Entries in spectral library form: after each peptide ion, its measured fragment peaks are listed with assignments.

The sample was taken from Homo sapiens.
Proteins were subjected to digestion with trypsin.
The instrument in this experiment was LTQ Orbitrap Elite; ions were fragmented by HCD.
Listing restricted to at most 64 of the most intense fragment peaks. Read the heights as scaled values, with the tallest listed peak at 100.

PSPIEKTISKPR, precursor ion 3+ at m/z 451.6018
• 129.102; 100.00
• 157.097; 98.63 a2
• 185.092; 78.22 b2
• 701.427; 59.86 y6
• 958.561; 56.35 y8
• 487.297; 56.01 y4
• 100.112; 54.83
• 183.148; 52.29 int(PI-CO)
• 240.134; 45.19
• 120.080; 44.48
• 829.515; 37.79 y7
• 600.380; 27.51 y5
• 435.766; 27.34
• 395.795; 20.94
• 400.267; 20.81 y3
• 263.515; 20.28
• 211.143; 19.78 int(PI)
• 265.016; 19.25
Match confidence: 0.99